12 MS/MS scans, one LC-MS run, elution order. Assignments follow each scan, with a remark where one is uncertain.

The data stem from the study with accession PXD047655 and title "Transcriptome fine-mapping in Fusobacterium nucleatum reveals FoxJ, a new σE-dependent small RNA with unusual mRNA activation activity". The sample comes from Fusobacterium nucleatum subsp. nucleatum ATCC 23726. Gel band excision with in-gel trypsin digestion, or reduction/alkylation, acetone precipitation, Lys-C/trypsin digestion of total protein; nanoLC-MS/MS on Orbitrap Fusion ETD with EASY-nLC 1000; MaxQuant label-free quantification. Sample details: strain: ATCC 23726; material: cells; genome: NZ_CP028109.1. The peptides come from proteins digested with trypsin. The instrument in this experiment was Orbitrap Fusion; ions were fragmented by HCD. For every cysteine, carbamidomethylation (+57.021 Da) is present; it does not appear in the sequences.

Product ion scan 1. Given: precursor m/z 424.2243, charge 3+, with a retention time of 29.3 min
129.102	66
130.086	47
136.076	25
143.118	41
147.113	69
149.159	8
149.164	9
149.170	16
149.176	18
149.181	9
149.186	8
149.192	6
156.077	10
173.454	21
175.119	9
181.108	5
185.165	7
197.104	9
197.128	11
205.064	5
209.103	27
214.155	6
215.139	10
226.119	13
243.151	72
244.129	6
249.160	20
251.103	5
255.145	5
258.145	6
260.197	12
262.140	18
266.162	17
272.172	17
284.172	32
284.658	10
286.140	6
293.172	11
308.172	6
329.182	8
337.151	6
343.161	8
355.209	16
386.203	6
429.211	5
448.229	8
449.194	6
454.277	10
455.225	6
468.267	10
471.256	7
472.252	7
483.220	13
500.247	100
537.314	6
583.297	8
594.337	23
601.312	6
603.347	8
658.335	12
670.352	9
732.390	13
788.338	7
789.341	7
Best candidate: AK[Methyl]DGNIGM[Oxidation]VAHK
Reliability: 0.85
Matched peaks: {"147.113": "y1", "284.172": "y2", "355.209": "y3", "454.277": "y4", "601.312": "y5", "658.335": "y6", "214.155": "b2", "329.182": "b3", "386.203": "b4", "500.247": "b5", "670.352": "b7", "129.102": "y1-H2O", "130.086": "y1-NH3", "266.162": "y2-H2O", "537.314": "y5-CH4SO", "594.337": "y6-CH4SO", "197.128": "b2-NH3", "483.220": "b5-NH3", "472.252": "a5", "308.172": "int. VAH", "429.211": "int. K[Methyl]DGN"}

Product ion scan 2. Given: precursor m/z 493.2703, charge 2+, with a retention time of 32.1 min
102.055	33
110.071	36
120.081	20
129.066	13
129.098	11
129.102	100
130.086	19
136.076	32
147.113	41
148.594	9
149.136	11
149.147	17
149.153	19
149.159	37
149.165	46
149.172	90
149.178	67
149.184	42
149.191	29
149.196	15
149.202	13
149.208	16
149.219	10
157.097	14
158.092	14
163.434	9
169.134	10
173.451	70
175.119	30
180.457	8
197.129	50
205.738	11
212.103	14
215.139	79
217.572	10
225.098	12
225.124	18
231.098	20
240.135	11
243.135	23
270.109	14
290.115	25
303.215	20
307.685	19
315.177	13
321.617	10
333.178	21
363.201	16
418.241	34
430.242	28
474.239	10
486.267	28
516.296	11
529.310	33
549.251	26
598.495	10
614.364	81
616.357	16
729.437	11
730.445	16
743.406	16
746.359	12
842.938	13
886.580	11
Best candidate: ELEPVN[Deamidated]RK
Reliability: 0.98
Matched peaks: {"147.113": "y1", "303.215": "y2", "418.241": "y3", "614.364": "y5", "307.685": "y5 2+", "743.406": "y6", "243.135": "b2", "129.102": "y1-H2O", "130.086": "y1-NH3", "363.201": "y6-H2O 2+", "225.124": "b2-H2O", "102.055": "a1", "215.139": "a2"}

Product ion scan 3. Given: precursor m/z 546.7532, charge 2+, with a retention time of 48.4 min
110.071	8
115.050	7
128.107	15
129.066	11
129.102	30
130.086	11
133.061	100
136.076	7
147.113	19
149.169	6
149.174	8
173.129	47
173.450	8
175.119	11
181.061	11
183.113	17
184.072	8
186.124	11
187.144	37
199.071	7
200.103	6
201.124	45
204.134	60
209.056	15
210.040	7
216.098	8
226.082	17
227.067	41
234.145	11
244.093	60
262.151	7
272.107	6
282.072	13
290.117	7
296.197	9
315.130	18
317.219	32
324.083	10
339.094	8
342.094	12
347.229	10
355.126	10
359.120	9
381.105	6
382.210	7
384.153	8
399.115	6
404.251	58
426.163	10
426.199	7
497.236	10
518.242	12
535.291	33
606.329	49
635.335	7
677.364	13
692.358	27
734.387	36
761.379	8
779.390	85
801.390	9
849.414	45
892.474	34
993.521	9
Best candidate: DQN[Deamidated]GAAMSLGK
Reliability: 0.99
Matched peaks: {"147.113": "y1", "204.134": "y2", "317.219": "y3", "404.251": "y4", "535.291": "y5", "606.329": "y6", "677.364": "y7", "734.387": "y8", "849.414": "y9", "244.093": "b2", "359.120": "b3", "129.102": "y1-H2O", "130.086": "y1-NH3", "186.124": "y2-H2O", "226.082": "b2-H2O", "227.067": "b2-NH3", "342.094": "b3-NH3", "399.115": "b4-NH3", "216.098": "a2", "200.103": "int. GAA", "272.107": "int. AMS-H2O", "290.117": "int. AMS", "315.130": "int. N[Deamidated]GAA"}

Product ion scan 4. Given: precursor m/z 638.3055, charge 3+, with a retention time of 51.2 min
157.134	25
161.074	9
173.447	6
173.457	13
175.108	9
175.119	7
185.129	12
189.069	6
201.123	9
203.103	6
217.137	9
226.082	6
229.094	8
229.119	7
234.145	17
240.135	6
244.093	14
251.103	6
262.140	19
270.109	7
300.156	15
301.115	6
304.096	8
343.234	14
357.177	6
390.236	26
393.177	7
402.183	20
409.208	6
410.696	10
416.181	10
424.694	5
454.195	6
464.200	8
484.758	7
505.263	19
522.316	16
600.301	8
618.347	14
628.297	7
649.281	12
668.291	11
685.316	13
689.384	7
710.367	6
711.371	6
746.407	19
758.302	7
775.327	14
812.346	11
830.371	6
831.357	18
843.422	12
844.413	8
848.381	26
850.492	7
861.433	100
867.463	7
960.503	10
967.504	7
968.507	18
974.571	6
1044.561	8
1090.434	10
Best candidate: GMDANIENSEAEKPLHR with an M+2 precursor
Reliability: 0.55
Not ruled out: GMDAN[Deamidated]IENSEAEKPLHR with an M+1 precursor - 0.10; GMDANIEN[Deamidated]SEAEKPLHR with an M+1 precursor - 0.10
Matched peaks for the leading candidate: {"175.119": "y1", "522.316": "y4", "850.492": "y7", "189.069": "b2", "304.096": "b3", "161.074": "a2"}

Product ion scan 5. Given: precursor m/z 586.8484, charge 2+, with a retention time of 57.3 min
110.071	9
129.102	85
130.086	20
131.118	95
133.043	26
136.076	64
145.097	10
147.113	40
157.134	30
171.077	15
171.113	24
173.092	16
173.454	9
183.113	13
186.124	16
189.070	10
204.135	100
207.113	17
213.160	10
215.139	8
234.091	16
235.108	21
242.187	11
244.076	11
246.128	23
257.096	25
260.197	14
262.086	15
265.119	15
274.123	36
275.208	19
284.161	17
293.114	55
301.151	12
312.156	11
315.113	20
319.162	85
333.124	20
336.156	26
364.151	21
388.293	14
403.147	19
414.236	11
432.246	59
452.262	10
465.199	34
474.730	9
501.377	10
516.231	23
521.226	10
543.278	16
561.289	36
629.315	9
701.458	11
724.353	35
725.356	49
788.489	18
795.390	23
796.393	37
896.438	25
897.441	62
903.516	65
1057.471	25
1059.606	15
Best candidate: LGVN[Deamidated]SAEIIKK
Reliability: 0.99
Matched peaks: {"147.113": "y1", "275.208": "y2", "388.293": "y3", "501.377": "y4", "701.458": "y6", "788.489": "y7", "903.516": "y8", "452.262": "y8 2+", "1059.606": "y10", "171.113": "b2", "543.278": "b6", "129.102": "y1-H2O", "130.086": "y1-NH3", "242.187": "a3"}

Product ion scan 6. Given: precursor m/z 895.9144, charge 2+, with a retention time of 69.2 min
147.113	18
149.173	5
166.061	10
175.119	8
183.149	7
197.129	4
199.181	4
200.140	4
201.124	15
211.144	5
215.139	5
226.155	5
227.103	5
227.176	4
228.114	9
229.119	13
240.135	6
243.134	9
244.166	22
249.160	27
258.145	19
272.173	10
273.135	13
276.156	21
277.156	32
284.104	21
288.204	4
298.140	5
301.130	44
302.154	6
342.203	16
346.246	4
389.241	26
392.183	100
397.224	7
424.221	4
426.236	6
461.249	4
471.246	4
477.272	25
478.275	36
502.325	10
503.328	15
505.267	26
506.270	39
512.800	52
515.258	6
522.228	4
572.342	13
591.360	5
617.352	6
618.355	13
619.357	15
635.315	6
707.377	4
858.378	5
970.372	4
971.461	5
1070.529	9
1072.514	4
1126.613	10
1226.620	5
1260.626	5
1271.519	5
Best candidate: GLMLGSCAHN[Deamidated]NDIYPK
Reliability: 0.30
Not ruled out: GLMLGSCAHNN[Deamidated]DIYPK - 0.20
Matched peaks for the leading candidate: {"147.113": "y1", "244.166": "y2", "1072.514": "y9", "302.154": "b3", "1271.519": "b12", "226.155": "y2-H2O", "397.224": "b4-H2O"}

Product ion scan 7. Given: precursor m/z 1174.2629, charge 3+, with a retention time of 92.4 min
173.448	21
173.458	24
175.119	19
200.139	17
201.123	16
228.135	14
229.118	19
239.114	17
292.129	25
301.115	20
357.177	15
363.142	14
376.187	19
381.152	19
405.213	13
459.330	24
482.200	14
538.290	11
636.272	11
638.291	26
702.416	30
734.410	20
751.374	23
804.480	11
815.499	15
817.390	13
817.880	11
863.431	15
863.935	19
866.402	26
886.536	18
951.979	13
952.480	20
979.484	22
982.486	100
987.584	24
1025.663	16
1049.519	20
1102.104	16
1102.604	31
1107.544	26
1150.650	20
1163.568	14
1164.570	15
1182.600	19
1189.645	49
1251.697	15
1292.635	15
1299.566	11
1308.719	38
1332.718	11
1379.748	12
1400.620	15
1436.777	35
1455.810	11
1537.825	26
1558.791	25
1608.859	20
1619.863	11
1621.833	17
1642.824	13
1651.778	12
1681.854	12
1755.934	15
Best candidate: NEHTGVIDLQGENSTGIFATGAGTYTAINEGK[Methyl]IK
Reliability: 0.80
Not ruled out: NEHTGVIDLQGENSTGIFATGAGTYTAINEGKIK[Methyl] - 0.05
Matched peaks for the leading candidate: {"459.330": "y4", "702.416": "y6", "815.499": "y7", "886.536": "y8", "987.584": "y9", "1150.650": "y10", "1251.697": "y11", "1308.719": "y12", "1379.748": "y13", "1436.777": "y14", "1537.825": "y15", "1608.859": "y16", "1755.934": "y17", "381.152": "b3", "482.200": "b4", "638.291": "b6", "751.374": "b7", "376.187": "b7 2+", "866.402": "b8", "979.484": "b9", "1107.544": "b10", "1164.570": "b11", "363.142": "b3-H2O", "817.880": "b16-H2O 2+", "301.115": "int. GEN", "357.177": "int. DLQ"}

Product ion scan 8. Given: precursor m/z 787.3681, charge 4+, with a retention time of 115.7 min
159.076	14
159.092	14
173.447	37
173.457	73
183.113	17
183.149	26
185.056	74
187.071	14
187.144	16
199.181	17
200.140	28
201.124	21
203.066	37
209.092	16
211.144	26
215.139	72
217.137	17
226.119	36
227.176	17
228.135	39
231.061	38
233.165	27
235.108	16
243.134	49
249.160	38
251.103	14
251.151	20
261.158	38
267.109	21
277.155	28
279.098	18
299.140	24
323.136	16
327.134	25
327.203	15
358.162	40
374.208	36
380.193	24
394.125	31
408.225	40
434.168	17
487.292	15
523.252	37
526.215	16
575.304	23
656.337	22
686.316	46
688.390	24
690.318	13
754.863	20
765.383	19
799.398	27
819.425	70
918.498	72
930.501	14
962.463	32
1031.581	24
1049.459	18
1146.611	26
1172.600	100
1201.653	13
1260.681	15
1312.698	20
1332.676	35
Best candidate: DDYYILHEYFEENNKPLYLYDFNK with an M+1 precursor
Reliability: 0.55
Not ruled out: DDYYILHEYFEEN[Deamidated]NKPLYLYDFNK - 0.15; DDYYILHEYFEENN[Deamidated]KPLYLYDFNK - 0.15
Matched peaks for the leading candidate: {"261.158": "y2", "408.225": "y3", "523.252": "y4", "686.316": "y5", "799.398": "y6", "962.463": "y7", "1172.600": "y9", "231.061": "b2", "394.125": "b3", "1049.459": "b8", "203.066": "a2", "374.208": "int. PLY", "380.193": "int. LHE", "487.292": "int. PLYL", "765.383": "int. PLYLYD"}

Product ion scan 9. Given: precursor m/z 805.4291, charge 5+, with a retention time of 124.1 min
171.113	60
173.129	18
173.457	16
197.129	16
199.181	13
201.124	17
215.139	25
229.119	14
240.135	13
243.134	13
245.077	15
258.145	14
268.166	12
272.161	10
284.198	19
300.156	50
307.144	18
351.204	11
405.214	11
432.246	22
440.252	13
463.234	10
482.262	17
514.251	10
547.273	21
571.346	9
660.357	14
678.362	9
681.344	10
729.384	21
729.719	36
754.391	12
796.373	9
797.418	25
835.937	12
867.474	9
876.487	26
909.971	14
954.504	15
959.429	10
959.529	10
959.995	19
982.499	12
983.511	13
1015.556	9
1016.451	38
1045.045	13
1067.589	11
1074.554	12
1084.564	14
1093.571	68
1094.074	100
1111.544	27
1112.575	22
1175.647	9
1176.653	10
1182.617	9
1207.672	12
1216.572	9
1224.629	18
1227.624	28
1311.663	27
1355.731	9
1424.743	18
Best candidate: GLEISLGYSHPVIIDEIPGITFSVEKN[Deamidated]TTIHIDGVEK with an M+1 precursor
Reliability: 0.90
Matched peaks: {"432.246": "y4", "547.273": "y5", "660.357": "y6", "797.418": "y7", "1227.624": "y11", "1355.731": "y12", "678.362": "y12 2+", "835.937": "y15 2+", "959.995": "y17 2+", "1045.045": "y19 2+", "1093.571": "y20 2+", "729.384": "y20 3+", "171.113": "b2", "300.156": "b3", "258.145": "y2-H2O", "1084.564": "y20-H2O 2+", "482.262": "b5-H2O", "272.161": "a3", "173.129": "int. IS-CO", "197.129": "int. PV", "201.124": "int. IS", "215.139": "int. IT", "229.119": "int. ID", "243.134": "int. LE", "245.077": "int. DE", "268.166": "int. IPG", "729.719": "y20 3+ isotope", "1094.074": "y20 2+ isotope"}

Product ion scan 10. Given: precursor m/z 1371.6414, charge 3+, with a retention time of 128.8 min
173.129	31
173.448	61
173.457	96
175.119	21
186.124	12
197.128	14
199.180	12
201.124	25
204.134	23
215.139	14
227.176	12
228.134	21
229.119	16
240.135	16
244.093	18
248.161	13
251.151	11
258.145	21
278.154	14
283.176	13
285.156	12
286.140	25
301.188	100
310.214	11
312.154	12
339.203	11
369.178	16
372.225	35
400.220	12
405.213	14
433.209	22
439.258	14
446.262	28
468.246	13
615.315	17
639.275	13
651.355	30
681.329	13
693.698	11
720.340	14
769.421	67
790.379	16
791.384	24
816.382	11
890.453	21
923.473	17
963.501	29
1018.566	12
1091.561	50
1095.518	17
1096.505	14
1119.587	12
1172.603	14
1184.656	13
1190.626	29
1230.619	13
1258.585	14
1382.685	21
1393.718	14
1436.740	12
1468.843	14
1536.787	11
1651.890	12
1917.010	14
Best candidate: TVN[Deamidated]GLFGNSVVVDGYGFVMNNEMDDFVVGAGHPNSVAPGK with an M+1 precursor
Reliability: 0.50
Matched peaks: {"204.134": "y2", "301.188": "y3", "372.225": "y4", "769.421": "y8", "963.501": "y10", "1091.561": "y12", "1190.626": "y13", "201.124": "b2", "186.124": "y2-H2O", "283.176": "y3-H2O", "468.246": "b5-H2O", "615.315": "b6-H2O", "173.129": "a2", "228.134": "int. VGA", "240.135": "int. SVA-H2O", "258.145": "int. SVA", "285.156": "int. VGAG", "286.140": "int. N[Deamidated]GL", "400.220": "int. NSVV", "433.209": "int. N[Deamidated]GLF"}

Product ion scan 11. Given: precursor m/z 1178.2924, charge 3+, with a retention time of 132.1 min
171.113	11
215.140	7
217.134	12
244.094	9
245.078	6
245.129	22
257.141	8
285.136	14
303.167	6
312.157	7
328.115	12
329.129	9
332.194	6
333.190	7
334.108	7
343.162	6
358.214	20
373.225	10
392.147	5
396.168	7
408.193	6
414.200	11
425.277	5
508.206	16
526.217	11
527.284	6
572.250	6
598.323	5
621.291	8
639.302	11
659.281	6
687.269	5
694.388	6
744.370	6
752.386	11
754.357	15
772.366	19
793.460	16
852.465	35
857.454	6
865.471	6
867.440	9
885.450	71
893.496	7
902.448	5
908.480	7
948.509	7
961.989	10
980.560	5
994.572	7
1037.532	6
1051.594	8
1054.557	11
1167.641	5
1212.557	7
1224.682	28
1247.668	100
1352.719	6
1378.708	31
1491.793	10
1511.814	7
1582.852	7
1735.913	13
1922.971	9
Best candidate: HFESASLIPDDPTLLLTVAGMVPFKPYFLGQK with an M+1 precursor
Reliability: 0.90
Matched peaks: {"332.194": "y3", "852.465": "y7", "980.560": "y8", "1224.682": "y10", "1511.814": "y13", "1582.852": "y14", "285.136": "b2", "572.250": "b5", "659.281": "b6", "772.366": "b7", "885.450": "b8", "1212.557": "b11", "396.168": "b3-H2O", "754.357": "b7-H2O", "867.440": "b8-H2O", "257.141": "a2", "744.370": "a7", "857.454": "a8", "328.115": "int. PDD", "373.225": "int. PFK", "408.193": "int. PYF", "425.277": "int. PTLL", "526.217": "int. PDDPT", "639.302": "int. PDDPTL"}

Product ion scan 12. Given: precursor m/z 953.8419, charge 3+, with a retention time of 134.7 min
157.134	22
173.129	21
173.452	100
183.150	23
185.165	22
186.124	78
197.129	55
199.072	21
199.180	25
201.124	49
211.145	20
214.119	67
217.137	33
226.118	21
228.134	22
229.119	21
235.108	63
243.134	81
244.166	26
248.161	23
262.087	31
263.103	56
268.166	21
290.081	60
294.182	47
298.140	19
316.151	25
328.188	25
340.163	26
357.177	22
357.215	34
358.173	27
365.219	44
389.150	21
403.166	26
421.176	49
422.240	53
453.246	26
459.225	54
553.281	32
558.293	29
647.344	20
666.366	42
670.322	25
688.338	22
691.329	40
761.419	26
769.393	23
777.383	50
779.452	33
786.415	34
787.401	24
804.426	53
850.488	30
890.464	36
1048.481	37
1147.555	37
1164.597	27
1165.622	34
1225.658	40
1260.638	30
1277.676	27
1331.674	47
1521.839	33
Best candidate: NVGSISFVPPVAGMLLASEVIKDICEL with an M+1 precursor
Reliability: 0.90
Matched peaks: {"421.176": "y3", "777.383": "y6", "890.464": "y7", "214.119": "b2", "358.173": "b4", "558.293": "b6", "804.426": "b8", "1225.658": "b13", "243.134": "y2-H2O", "403.166": "y3-H2O", "340.163": "b4-H2O", "453.246": "b5-H2O", "688.338": "b7-NH3", "786.415": "b8-H2O", "787.401": "b8-NH3", "186.124": "a2", "228.134": "int. VAG", "268.166": "int. PVA", "294.182": "int. VPP", "298.140": "int. SEV-H2O", "316.151": "int. SEV", "357.215": "int. IKD", "365.219": "int. PPVA", "389.150": "int. DIC", "422.240": "int. PPVAG", "553.281": "int. PPVAGM"}